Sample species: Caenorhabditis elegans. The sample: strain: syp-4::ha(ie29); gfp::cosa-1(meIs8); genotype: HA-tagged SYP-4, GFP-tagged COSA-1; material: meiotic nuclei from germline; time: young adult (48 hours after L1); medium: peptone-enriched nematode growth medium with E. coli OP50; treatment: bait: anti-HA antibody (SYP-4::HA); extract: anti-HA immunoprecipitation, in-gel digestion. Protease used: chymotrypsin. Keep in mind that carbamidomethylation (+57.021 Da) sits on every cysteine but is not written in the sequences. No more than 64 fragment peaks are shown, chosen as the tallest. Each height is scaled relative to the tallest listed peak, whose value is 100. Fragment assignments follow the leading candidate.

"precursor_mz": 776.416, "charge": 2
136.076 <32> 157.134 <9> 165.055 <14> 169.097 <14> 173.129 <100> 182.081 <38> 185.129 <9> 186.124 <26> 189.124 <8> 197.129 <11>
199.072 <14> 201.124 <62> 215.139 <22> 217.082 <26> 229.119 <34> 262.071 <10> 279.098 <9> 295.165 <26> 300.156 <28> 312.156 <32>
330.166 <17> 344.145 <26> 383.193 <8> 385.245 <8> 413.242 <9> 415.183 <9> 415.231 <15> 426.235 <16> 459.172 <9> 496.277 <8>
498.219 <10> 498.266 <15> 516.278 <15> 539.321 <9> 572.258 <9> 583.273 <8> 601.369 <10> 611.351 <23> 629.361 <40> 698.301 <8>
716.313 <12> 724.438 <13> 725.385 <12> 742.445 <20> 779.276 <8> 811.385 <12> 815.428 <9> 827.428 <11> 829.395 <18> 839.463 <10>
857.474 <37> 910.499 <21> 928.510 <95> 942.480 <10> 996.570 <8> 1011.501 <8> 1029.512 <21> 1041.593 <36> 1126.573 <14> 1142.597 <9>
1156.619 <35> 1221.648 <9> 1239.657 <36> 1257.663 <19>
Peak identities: y(1) (182.081) | y(2) (295.165) | b(2) (186.124) | b(5) (415.231) | b(6) (516.278) | b(7) (629.361) | b(8) (742.445) | b(9) (857.474) | b(10) (928.510) | b(11) (1041.593) | b(12) (1156.619) | b(13) (1257.663) | b(2)-NH3 (169.097) | b(6)-H2O (498.266) | b(7)-H2O (611.351) | b(8)-H2O (724.438) | b(9)-H2O (839.463) | b(10)-H2O (910.499) | b(13)-H2O (1239.657) | a(7) (601.369) | AI-CO internal (157.134) | AI internal (185.129) | TI-H2O internal (197.129) | DT-H2O internal (199.072) | ID-CO internal (201.124) | TI internal (215.139) | DT internal (217.082) | ID internal (229.119) | IDA internal (300.156) | IDT-H2O internal (312.156) | IDT internal (330.166) | IIDA internal (413.242) | DAID internal (415.183) | imm Y (136.076)
Candidate sequences: {"GKTGATIIDAIDTLY": "99%"}
Formula: C69H114N16O24; Theoretical neutral mass: 1550.8192 Da; Explained intensity: 67%; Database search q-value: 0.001